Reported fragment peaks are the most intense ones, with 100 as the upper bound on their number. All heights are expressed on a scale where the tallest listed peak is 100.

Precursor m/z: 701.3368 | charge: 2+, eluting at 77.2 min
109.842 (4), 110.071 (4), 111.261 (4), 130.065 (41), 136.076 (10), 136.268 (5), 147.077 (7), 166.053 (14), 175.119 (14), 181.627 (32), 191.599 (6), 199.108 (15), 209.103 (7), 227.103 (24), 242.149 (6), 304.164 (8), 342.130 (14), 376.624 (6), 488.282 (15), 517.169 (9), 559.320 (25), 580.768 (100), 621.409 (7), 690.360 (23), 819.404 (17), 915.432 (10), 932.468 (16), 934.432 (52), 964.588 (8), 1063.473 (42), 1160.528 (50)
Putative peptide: AGLPEDEMAALER
ID confidence: almost certain, 99%
Modified residues: none
Chemical formula: C58H96N16O22S
Bonds covered: 9 of 12
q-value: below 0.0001
Peak labels: y_10 2+ at 580.77; y_8 at 934.43; y_10 at 1160.53; y_9 at 1063.47; y_5 at 559.32; internal-PE at 227.10; y_6 at 690.36; y_7 at 819.40; internal-PE-CO at 199.11; y_4 at 488.28; y_1 at 175.12; internal-PED at 342.13; y_2 at 304.16; b_3 at 242.15

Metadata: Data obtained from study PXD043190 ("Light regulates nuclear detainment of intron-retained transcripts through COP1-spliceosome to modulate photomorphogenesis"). Taxonomy: Arabidopsis thaliana. Sample conditions: genotype: DCS1 overexpression (YFP tag); treatment: immunoprecipitation bait DCS1 (YFP tag). The protease used was trypsin. Spectra were recorded on Orbitrap Fusion using HCD fragmentation.